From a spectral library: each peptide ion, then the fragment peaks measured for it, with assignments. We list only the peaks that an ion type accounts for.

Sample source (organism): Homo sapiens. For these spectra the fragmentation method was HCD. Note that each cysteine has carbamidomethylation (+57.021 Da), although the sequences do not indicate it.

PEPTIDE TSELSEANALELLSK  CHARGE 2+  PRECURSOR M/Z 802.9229
129.102 67 y1-H2O
161.092 66 a2
171.076 259 b2-H2O
189.087 201 b2
215.139 126 internal-EL-CO
217.082 75 internal-SE
234.144 263 y2
243.133 138 internal-EL
300.119 546 b3-H2O
318.129 495 b3
347.229 169 y3
460.311 234 y4
589.355 227 y5
702.444 133 y6
887.516 269 y8
958.557 431 y9
1087.607 342 y10
1174.630 999 y11
1287.716 185 y12
Probability: 99%

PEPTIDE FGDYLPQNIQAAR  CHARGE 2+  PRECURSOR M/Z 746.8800
120.081 115 immonium F
136.076 130 immonium Y
175.119 58 y1
205.097 36 b2
226.118 29 internal-PQ
249.160 96 internal-YL-CO
251.102 52 internal-DY-CO
277.154 46 internal-YL
279.097 24 internal-DY
317.192 26 y3
320.124 245 b3
336.119 91 internal-GDY
340.161 31 internal-PQN
445.251 47 y4
449.199 24 internal-GDYL
449.255 41 y8^2
453.245 23 internal-LPQN
455.192 113 a4
483.190 28 b4
558.332 25 y5
568.276 60 a5
596.266 26 b5
672.378 66 y6
800.433 36 y7
880.464 30 y8-NH3
897.489 999 y8
1010.577 70 y9
Probability: 99%

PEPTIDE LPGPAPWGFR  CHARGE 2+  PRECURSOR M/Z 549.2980
120.081 296 immonium F
127.087 47 internal-PG-CO
155.081 216 internal-PG
169.098 87 internal-PA
175.120 106 y1
183.149 181 a2
211.145 120 b2
226.119 83 internal-GPA
252.135 84 internal-PGP
323.172 237 internal-PGPA
331.674 281 y5^2
379.209 41 y3
415.718 262 y7^2
444.231 95 y8^2
492.757 904 y9^2
565.291 42 y4
662.341 999 y5
733.381 172 y6
830.425 280 y7
887.450 962 y8
984.505 172 y9
Probability: 99%